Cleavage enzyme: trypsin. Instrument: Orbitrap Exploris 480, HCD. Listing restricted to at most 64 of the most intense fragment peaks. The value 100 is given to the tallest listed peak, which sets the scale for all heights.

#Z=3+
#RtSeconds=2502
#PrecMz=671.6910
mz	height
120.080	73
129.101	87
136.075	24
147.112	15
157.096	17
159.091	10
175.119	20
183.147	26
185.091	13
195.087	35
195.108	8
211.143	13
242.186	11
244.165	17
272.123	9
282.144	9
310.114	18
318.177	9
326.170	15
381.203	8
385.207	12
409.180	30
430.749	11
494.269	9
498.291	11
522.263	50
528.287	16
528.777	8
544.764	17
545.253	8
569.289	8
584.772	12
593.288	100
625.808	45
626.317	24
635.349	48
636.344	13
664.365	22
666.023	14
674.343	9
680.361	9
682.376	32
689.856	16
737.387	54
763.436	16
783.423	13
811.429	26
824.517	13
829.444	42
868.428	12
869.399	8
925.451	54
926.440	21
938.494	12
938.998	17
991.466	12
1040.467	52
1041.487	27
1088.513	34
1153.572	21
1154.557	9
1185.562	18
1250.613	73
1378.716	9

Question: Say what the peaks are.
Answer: {"120.080": "F immonium", "1250.613": "y12", "925.451": "y9", "737.387": "y7", "1040.467": "y10", "522.263": "b5", "635.349": "b6", "625.808": "y12^2+", "195.087": "b2", "409.180": "b4", "183.147": "int PL-28", "1153.572": "y11", "175.119": "y1", "310.114": "b3", "938.998": "y18^2+ 13C", "763.436": "b7", "689.856": "y13^2+", "326.170": "int PLD", "211.143": "int PL", "385.207": "int GDVI", "938.494": "y18^2+", "868.428": "y8", "242.186": "int LK", "430.749": "b8^2+", "272.123": "int GDV", "680.361": "y6", "1378.716": "y13", "494.269": "a5", "318.177": "b6^2+"}

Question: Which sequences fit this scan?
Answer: HGDVILKPLDGMGGTSIFR
Reliability: secure